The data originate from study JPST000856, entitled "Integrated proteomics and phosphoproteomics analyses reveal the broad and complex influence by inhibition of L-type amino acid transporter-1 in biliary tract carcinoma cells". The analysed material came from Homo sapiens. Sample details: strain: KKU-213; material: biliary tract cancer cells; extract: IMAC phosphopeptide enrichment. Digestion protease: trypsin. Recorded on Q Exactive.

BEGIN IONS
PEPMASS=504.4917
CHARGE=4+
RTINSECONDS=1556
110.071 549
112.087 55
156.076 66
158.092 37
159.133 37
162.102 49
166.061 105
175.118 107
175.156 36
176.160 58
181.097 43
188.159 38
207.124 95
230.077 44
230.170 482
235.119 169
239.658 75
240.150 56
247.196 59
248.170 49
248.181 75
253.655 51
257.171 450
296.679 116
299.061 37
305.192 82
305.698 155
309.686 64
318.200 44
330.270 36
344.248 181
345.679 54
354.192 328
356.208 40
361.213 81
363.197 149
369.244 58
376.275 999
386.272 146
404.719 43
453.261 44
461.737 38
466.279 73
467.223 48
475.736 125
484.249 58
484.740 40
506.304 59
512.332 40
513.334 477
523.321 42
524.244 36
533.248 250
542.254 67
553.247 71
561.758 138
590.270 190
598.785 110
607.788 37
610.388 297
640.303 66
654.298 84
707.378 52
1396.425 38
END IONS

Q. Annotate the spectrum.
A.
110.071: immonium H
112.087: immonium R-NH3
207.124: internal-PH-CO
230.077: internal-ND
230.170: tag ion
235.119: internal-PH
253.655: b2-NH3²⁺
257.171: y2²⁺
296.679: b3-H3PO4²⁺
305.698: y3²⁺
354.192: b4-H3PO4²⁺
361.213: y4-NH3²⁺
376.275: y1
386.272: b1
475.736: b6-H3PO4²⁺
506.304: b2-NH3
513.334: y2
533.248: b7-H3PO4²⁺
561.758: b8-H3PO4²⁺
590.270: b9-H3PO4²⁺
610.388: y3
654.298: b10-H3PO4²⁺
707.378: b4-H3PO4

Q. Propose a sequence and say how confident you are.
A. (+229.16)-RHS(+79.97)DENDGGQPHK(+229.16)
Posterior probability: 0.99